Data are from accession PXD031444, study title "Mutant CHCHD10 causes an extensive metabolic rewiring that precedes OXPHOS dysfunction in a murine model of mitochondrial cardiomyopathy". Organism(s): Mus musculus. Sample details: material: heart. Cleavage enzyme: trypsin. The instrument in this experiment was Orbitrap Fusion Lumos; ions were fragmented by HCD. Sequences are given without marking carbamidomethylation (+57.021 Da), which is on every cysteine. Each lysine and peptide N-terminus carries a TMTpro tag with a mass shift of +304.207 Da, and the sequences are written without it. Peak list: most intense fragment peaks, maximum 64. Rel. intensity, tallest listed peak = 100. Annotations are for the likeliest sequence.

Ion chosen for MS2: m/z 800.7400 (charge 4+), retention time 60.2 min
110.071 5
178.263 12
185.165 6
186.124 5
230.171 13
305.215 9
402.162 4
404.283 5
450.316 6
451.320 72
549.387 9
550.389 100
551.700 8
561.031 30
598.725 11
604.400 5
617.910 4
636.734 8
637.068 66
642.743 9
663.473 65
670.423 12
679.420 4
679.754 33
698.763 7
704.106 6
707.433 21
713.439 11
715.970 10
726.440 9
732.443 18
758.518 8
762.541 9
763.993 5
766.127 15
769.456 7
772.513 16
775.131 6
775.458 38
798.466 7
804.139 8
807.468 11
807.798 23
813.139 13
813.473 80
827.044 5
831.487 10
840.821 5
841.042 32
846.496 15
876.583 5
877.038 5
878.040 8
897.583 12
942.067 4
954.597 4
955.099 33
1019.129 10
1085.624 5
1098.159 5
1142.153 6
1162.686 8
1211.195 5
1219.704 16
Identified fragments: {"110.071": "immonium H", "305.215": "whole tag", "402.162": "internal DQTG", "404.283": "b1", "451.320": "y1", "550.389": "y2", "561.031": "b9^3", "598.725": "b10^3", "617.910": "b5^2", "637.068": "b11^3", "663.473": "y3", "679.754": "b12^3", "713.439": "b13^3", "715.970": "b7^2", "732.443": "b14^3", "762.541": "y4", "763.993": "b8-NH3^2", "772.513": "b8^2", "775.458": "b15^3", "813.473": "b16^3", "841.042": "b9^2", "846.496": "b17^3", "876.583": "y5", "897.583": "b10^2", "955.099": "b11^2", "1019.129": "b12^2", "1098.159": "b14^2", "1162.686": "b15^2", "1211.195": "b16-NH3^2", "1219.704": "b16^2"}
Possible identities: {"VKLERPVIHIDQTGENVIVK": "confident, 99%"}
Modified residues: only the fixed ones
Calculated mass: 3198.9274 Da
Error: +1.1 ppm
Bonds covered: 15 of 19
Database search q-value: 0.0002
From protein: Amine oxidase [flavin-containing] B (Maob, Q8BW75)
Position in protein: 229-248
Organism: Mus musculus